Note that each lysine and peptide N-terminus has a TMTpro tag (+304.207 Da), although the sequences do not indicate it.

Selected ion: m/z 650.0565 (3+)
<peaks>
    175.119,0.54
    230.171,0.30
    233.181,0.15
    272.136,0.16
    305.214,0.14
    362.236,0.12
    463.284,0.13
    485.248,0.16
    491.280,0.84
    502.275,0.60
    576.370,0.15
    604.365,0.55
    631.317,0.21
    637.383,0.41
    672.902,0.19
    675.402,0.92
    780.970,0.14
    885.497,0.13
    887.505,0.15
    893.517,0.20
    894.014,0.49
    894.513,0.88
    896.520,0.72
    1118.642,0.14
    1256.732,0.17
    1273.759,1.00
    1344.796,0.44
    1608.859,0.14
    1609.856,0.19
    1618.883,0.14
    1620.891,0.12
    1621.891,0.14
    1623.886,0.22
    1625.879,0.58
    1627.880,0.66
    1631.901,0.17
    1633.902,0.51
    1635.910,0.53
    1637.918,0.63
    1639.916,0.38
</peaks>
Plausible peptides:
- GEIAPLKENVNR, 99%
Chemical formula: C73[13C]14H148N20[15N]4O25; Precursor mass error: +4.0 ppm; Intensity explained: 48%; Bond coverage: 8 of 11; Organism: Mus musculus; Stretches of unproven order: P5-K7, V10-N11
Peak labels: 1273.759 [y8], 675.402 [b4], 491.280 [b2], 502.275 [y4], 604.365 [b3], 175.119 [y1], 1344.796 [y9], 637.383 [y8^2], 631.317 [y5], 672.902 [y9^2], 1256.732 [y8-NH3], 485.248 [y4-NH3], 272.136 [y2-NH3], 576.370 [a3], 780.970 [b9^2], 305.214 [cleaved tag], 463.284 [a2], 362.236 [b1]

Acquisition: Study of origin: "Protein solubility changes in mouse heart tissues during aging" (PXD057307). Sample source (organism): Mus musculus. Sample details: material: heart tissue; fraction: 40. Proteolysis: trypsin. Fragmentation: HCD; instrument: Q Exactive HF.